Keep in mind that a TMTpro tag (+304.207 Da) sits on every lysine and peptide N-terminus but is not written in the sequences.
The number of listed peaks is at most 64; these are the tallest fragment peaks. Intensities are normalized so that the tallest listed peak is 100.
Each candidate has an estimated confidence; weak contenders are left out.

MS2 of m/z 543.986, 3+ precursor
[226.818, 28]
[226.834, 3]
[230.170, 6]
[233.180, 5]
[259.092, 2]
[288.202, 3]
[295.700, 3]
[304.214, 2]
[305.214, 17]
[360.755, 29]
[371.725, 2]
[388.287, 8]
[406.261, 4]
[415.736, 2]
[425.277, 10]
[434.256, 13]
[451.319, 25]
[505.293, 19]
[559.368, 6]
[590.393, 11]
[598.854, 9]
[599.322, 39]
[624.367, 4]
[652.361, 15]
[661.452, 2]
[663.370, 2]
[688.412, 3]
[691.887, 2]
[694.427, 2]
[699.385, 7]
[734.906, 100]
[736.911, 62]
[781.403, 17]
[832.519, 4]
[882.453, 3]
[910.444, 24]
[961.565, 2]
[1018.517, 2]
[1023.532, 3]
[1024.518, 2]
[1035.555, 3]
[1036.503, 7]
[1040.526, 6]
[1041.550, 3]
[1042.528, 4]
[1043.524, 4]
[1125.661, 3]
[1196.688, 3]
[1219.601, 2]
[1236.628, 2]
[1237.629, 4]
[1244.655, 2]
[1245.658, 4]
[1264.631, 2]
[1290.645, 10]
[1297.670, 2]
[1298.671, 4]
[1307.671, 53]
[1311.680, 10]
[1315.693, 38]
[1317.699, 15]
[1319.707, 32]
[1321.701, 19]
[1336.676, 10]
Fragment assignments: y3^2 (360.755); y1 (451.319); b5 (910.444); b2 (505.293); intact tag (305.214); b4 (781.403); b3 (652.361); b1 (434.256); y2-NH3 (590.393); y4^2 (425.277); y7^2 (598.854); a3 (624.367); y4-NH3 (832.519); a1 (406.261); a5 (882.453); b6 (1023.532); y7 (1196.688); y6 (1125.661); y2-NH3^2 (295.700); y5-NH3 (961.565); y2^2 (304.214)
Potential peptides:
1) EAFEELRK | 99%
Molecular formula: C61[13C]14H122N14[15N]4O21 | Calculated monoisotopic mass: 1628.9383 Da | Cleavages seen: 7 of 7 | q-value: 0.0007 | Source protein: Uncharacterized protein (Bd0641, Q6MQ44) | Residues: 228-235 | Order taken from the database: none

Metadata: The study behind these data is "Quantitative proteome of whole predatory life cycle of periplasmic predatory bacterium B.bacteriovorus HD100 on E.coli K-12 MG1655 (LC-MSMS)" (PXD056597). Origin (species): Bdellovibrio bacteriovorus HD100. Conditions of this sample: strain: HD100 and K-12 MG1655; material: cell pellet; genotype: wild type; medium: Ca/HEPES buffer. The digesting enzyme was trypsin. The experiment used Orbitrap Fusion Lumos as its mass spectrometer.